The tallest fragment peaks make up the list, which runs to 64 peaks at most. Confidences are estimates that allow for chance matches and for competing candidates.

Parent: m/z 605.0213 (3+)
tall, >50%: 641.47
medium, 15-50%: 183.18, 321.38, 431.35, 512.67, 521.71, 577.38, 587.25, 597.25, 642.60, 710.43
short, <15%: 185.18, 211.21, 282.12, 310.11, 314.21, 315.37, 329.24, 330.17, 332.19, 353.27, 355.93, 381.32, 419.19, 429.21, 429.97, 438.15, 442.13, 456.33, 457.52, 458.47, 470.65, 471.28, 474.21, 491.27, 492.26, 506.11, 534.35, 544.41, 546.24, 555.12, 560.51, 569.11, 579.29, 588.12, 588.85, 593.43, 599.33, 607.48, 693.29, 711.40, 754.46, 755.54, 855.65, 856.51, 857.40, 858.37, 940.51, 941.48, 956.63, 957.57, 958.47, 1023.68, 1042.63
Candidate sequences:
* PIAVSELFTTLPIVQGK: 0.99
Modifications: none | Formula: C85H141N19O24 | Precursor mass error: +1.3 ppm | Explained intensity: 55% | Backbone bonds with an ion: 12 of 16 | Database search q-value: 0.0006 | Species: Mus musculus | Measured neutral mass: 1812.042 Da | Residues the ladder does not order: P1-I2, S5-E6, Q15-K17
Ion assignments: a2 = 183.18, b2 = 211.21, b3 = 282.12, y3-H2O = 314.21, y6(2+) = 321.38, y3 = 332.19, a4 = 353.27, b4 = 381.32, y4 = 431.35, y5 = 544.41, b6-H2O = 579.29, b11(2+) = 587.25, b6 = 597.25, y6 = 641.47, y6 13C = 642.60, b7 = 710.43, b7 13C = 711.40, y7 = 754.46, y7 13C = 755.54, y8 = 855.65, y9 = 956.63, y9 13C = 957.57

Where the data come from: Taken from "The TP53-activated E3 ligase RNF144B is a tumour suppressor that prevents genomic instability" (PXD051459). The sample was prepared from Mus musculus. Sample conditions: material: oncogene-expressing (E1A, HRas G12V) mouse embryonic fibroblasts; genotype: control shRNA (Renilla); medium: DMEM with 10% FBS. Proteolysis: trypsin. The instrument was Orbitrap Eclipse, and the fragmentation method was HCD. Fragments were measured at unit resolution, so match them within 0.5 m/z.